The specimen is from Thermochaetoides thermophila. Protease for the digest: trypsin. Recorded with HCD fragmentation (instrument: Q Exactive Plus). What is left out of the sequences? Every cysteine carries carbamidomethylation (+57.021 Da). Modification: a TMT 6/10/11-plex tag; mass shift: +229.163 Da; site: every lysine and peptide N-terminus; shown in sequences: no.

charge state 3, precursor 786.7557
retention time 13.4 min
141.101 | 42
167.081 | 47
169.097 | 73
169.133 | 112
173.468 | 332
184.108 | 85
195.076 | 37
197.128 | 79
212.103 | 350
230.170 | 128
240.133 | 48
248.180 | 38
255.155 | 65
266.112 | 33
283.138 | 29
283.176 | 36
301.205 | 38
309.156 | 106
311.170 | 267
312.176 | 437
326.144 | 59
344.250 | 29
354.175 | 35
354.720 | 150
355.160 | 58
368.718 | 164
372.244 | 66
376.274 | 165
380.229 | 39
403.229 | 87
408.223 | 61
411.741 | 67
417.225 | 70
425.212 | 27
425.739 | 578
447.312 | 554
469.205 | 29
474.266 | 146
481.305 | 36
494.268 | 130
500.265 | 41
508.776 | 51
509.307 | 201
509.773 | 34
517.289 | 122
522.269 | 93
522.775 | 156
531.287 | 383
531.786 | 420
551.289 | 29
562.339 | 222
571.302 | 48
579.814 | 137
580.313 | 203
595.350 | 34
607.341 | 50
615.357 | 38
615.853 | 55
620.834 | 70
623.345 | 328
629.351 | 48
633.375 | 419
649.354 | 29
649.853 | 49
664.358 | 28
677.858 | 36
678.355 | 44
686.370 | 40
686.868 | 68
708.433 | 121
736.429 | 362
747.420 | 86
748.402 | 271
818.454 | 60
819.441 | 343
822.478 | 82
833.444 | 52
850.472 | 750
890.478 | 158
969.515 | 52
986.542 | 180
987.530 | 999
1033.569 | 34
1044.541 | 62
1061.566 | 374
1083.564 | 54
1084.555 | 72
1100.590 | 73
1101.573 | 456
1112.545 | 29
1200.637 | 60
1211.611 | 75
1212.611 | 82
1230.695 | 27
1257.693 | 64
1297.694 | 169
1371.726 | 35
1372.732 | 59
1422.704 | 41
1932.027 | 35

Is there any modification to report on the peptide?
Yes, it carries deamidation on N15.

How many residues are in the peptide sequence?
Peptide length = 19 residues.

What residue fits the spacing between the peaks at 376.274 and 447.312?
Subtraction gives 71.038, which matches the residue mass of alanine (A) (71.037).

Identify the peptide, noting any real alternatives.
AAHNINPNPVNPAAN[Deamidated]ADAK - very strong

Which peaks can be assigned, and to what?
y1 = 376.27; y2 = 447.31; y3 = 562.34; y4 = 633.38; y5 = 748.40; y6 = 819.44; y7 = 890.48; y8 = 987.53; y8 2+ = 494.27; y9 = 1101.57; y9 2+ = 551.29; y10 = 1200.64; y11 = 1297.69; y11 2+ = 649.35; b1 = 301.21; b2 = 372.24; b3 = 509.31; b3 2+ = 255.16; b4 = 623.35; b4 2+ = 312.18; b5 = 736.43; b5 2+ = 368.72; b6 = 850.47; b6 2+ = 425.74; b7 2+ = 474.27; b8 = 1061.57; b8 2+ = 531.29; b9 2+ = 579.81; b10 = 1257.69; b10 2+ = 629.35; b11 = 1371.73; b11 2+ = 686.37; y8-H2O = 969.52; y9-H2O = 1083.56; y9-NH3 = 1084.56; b6-NH3 = 833.44; b6-NH3 2+ = 417.23; b8-NH3 = 1044.54; b8-NH3 2+ = 522.78; b9-NH3 2+ = 571.30; b10-NH3 2+ = 620.83; b11-NH3 2+ = 677.86; a2 = 344.25; a3 = 481.31; a4 = 595.35; a5 = 708.43; a6 = 822.48; a8 = 1033.57; internal PA-CO = 141.10; internal PA = 169.10; internal PV-CO = 169.13; internal NP-CO = 184.11; internal PV = 197.13; internal NP = 212.10; internal PAA = 240.13; internal NPA = 283.14; internal PNP = 309.16; internal NPV = 311.17; internal NPN = 326.14; internal NPAA = 354.18; internal PAAN[Deamidated] = 355.16; internal PNPV = 408.22; internal NPVN = 425.21; internal PNPVN = 522.27; tag ion = 230.17; b8 2+ 13C = 531.79; b11-NH3 2+ 13C = 678.36; b11 13C = 1372.73

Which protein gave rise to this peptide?
Uncharacterized protein (CTHT_0011220, G0S0U0, Chaetomium thermophilum), residues 152 to 170.

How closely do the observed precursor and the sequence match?
Computed m/z 786.7571, giving -1.7 ppm error.

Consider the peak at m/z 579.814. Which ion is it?
The peak at m/z 579.814 belongs to b9 2+, i.e. the first 9 residues (AAHNINPNP), charge 2+.

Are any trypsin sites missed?
No missed cleavages.